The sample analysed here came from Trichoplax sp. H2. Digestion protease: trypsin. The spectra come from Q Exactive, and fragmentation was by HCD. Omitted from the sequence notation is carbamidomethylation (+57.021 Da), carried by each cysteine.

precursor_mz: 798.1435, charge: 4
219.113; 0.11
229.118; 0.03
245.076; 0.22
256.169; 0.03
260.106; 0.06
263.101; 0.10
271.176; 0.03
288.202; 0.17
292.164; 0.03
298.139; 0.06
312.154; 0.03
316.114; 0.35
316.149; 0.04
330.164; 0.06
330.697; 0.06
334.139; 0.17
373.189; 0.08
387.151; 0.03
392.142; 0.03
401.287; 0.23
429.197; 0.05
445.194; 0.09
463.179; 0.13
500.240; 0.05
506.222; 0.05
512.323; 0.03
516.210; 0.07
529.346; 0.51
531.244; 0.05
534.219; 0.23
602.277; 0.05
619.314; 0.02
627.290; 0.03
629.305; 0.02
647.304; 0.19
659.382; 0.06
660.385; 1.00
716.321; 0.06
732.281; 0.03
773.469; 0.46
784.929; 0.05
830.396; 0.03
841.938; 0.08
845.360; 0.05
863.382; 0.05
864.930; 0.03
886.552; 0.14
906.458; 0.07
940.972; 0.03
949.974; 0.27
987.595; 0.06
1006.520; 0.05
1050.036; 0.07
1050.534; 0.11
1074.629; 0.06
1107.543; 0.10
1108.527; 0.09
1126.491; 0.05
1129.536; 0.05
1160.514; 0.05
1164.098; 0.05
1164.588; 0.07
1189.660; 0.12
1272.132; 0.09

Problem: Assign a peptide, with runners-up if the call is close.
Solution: AFDEAISELDSLSEDSYKDSTLIMQLLR
Posterior probability: 0.99
Close rivals: none

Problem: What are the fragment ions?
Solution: [(288.202, "y2"), (401.287, "y3"), (529.346, "y4"), (660.385, "y5"), (330.697, "y5^2"), (773.469, "y6"), (886.552, "y7"), (987.595, "y8"), (1074.629, "y9"), (1189.660, "y10"), (659.382, "y11^2"), (841.938, "y14^2"), (906.458, "y15^2"), (949.974, "y16^2"), (1006.520, "y17^2"), (1050.036, "y18^2"), (1107.543, "y19^2"), (1164.098, "y20^2"), (1272.132, "y22^2"), (219.113, "b2"), (334.139, "b3"), (463.179, "b4"), (534.219, "b5"), (647.304, "b6"), (863.382, "b8"), (271.176, "y2-17"), (512.323, "y4-17"), (940.972, "y16-18^2"), (516.210, "b5-18"), (716.321, "b7-18"), (845.360, "b8-18"), (1160.514, "b11-18"), (506.222, "a5"), (229.118, "LD internal"), (245.076, "DE internal"), (260.106, "MQ internal"), (263.101, "FD internal"), (292.164, "YK internal"), (298.139, "LDS-18 internal"), (312.154, "ISE-18 internal"), (316.114, "DEA internal"), (316.149, "LDS internal"), (330.164, "ISE internal"), (373.189, "IMQ internal"), (392.142, "FDE internal"), (429.197, "DEAI internal"), (445.194, "SELD internal"), (1050.534, "y18^2 M+1")]